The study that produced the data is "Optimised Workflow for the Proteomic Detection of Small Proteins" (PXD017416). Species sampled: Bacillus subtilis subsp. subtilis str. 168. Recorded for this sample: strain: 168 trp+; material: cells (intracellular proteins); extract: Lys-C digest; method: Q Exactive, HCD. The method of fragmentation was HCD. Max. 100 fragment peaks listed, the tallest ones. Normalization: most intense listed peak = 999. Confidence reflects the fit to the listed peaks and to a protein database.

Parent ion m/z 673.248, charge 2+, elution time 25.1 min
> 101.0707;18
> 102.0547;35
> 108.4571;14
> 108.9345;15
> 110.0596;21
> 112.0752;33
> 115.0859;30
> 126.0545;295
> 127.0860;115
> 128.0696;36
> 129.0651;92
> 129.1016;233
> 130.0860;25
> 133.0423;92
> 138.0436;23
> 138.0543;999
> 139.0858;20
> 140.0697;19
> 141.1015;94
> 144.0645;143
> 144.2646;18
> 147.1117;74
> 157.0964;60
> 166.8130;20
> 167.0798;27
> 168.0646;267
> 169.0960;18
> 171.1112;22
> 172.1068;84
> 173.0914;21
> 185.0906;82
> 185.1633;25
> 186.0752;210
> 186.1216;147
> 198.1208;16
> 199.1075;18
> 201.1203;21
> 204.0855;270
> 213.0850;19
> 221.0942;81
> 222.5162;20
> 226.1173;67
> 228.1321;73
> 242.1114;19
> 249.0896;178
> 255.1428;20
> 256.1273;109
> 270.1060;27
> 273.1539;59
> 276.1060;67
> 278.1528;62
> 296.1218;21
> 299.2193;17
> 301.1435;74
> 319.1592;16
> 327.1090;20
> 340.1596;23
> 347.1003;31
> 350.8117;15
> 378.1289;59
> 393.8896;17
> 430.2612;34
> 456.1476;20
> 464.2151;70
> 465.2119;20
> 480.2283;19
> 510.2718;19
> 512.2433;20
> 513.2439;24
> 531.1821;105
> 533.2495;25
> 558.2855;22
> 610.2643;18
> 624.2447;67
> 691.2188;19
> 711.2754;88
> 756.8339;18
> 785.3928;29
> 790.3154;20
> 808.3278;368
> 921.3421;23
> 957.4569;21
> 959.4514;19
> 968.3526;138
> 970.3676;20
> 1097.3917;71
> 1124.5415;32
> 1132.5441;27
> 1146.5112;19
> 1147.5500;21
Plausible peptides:
* M[Oxidation]TEC[Carbamidomethyl]PSC[Carbamidomethyl]GEMK (99%)
Chemical formula: C50H84N14O21S4
Monoisotopic mass: 1344.4818 Da
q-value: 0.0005
From protein: Large ribosomal subunit protein bL32 (rpmF, O34687)
Location: 27-37
Taxon: Bacillus subtilis
Peaks accounted for:
y1	147.1117
y2	278.1528
y4	464.2151
y5	624.2447
y6	711.2754
y7	808.3278
y8	968.3526
y9	1097.3917
b2	249.0896
b3	378.1289
y1-18	129.1016
y1-17	130.0860
y7-18	790.3154
b2-64	185.0906
a2	221.0942
int C[Carbamidomethyl]GE	347.1003
int PSC[Carbamidomethyl]GE	531.1821
imm(E)	102.0547
imm(C(cam))	133.0423